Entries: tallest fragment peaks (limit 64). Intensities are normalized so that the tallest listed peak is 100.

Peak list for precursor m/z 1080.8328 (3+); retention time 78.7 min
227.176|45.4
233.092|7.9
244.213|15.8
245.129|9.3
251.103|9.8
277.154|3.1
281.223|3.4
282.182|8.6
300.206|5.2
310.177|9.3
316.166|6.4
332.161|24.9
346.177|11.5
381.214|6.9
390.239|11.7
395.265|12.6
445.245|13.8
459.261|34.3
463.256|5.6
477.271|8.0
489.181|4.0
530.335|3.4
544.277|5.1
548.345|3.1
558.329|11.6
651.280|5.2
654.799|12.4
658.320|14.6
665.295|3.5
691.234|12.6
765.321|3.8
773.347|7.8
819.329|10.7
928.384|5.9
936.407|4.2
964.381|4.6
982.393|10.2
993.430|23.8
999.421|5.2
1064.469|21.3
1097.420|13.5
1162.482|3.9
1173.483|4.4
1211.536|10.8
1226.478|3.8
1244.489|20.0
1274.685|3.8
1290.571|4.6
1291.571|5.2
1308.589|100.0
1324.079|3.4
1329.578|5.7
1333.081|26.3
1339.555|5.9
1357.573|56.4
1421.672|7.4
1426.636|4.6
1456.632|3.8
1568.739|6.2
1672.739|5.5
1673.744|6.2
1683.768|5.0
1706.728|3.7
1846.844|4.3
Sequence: LIYSVPSGSC[+57.0215]SDKYDFIPFAGYDNYAYK
Match probability: 0.99
Modifications: carbamidomethylation on C10
Elemental formula: C151H210N32O46S
Bond coverage: 18 of 27
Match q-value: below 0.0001
Identified fragments:
- y11, 1308.589
- b2, 227.176
- b4-H2O, 459.261
- y23++, 1333.081
- y8, 993.430
- y9, 1064.469
- y5, 658.320
- y11++, 654.799
- b3, 390.239
- b5-H2O, 558.329
- y10, 1211.536
- int. YS, 251.103
- y2, 310.177
- int. PF, 245.129
- b4, 477.271
- int. YS-H2O, 233.092
- y6, 773.347
- y12, 1421.672
- y3, 381.214
- int. PFA, 316.166
- b15 isotope, 1673.744
- y13, 1568.739
- int. IYSV, 463.256
- b15, 1672.739
- int. PFAGYD, 651.280
- y11-NH3, 1291.571
- y4, 544.277
- y14, 1683.768
- y11-H2O, 1290.571
- y15, 1846.844
- y7, 936.407
- y23-H2O++, 1324.079
- int. IY, 277.154

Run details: Sample species: Entamoeba histolytica HM-1:IMSS. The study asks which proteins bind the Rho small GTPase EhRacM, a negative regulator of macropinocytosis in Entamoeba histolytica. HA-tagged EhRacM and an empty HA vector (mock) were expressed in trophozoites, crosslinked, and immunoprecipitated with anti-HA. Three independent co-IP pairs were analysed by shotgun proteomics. Recorded for this sample: strain: HM-1:IMSS; material: trophozoites; genotype: empty vector (pEhEx-HA mock); treatment: DSP crosslinking; medium: BIS medium; extract: anti-HA co-immunoprecipitation eluate. Digestion was done with trypsin. Spectra from Orbitrap Fusion Lumos.